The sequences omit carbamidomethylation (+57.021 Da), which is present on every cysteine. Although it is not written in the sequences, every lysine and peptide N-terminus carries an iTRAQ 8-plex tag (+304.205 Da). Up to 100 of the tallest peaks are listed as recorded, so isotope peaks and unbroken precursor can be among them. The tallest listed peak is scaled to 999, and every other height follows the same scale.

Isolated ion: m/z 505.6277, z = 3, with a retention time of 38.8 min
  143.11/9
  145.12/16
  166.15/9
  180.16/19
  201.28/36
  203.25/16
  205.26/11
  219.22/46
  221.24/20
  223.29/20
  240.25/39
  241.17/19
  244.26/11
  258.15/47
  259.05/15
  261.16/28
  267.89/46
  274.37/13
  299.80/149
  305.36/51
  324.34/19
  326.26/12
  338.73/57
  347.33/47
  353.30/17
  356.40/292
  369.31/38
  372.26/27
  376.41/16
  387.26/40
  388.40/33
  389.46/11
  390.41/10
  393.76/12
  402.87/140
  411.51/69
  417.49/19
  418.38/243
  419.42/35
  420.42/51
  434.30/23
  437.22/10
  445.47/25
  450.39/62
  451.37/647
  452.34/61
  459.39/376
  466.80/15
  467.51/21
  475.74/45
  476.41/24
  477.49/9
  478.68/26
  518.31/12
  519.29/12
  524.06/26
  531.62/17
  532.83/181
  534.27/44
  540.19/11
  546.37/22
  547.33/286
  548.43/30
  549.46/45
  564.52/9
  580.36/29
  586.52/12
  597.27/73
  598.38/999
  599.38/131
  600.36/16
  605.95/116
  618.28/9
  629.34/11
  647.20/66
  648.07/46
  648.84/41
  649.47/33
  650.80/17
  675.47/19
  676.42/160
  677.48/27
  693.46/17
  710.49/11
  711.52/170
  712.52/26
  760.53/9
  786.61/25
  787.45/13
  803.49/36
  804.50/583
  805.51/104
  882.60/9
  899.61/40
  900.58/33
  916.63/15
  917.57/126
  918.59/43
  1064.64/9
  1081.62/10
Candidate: LEEQLM(ox)K, probability 99%
Modified residues: oxidation on M6 | Error: -1.5 ppm | Backbone bonds with an ion: 6 of 6 | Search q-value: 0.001 | Order taken from the database: none
What each peak is: y2+ (598.38); y1+ (451.37); b4+ (804.50); b5++ (459.39); y3++ (356.40); b2+ (547.33); b1+ (418.38); b6++ (532.83); y3+ (711.52); b3+ (676.42); y2++ (299.80); b4++ (402.87); y2+ M+1 (599.38); b5+ (917.57); b4+ M+1 (805.51); y1+ M+1 (452.34); y4++ (420.42); y6++ (549.46); b5+ M+1 (918.59); b1+ M+1 (419.42); b2+ M+1 (548.43); y2-H2O+ (580.36); b3+ M+1 (677.48); y3+ M+1 (712.52); y1-NH3+ (434.30)

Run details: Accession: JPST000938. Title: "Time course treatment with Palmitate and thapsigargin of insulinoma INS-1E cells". Biological source: Rattus rattus. The sample: material: INS-1E insulinoma cells; strain: INS-1E. Protease used: trypsin. MS instrument: LTQ Orbitrap Velos | fragmentation: CID. Low-resolution MS/MS; allow 0.5 m/z on fragment masses.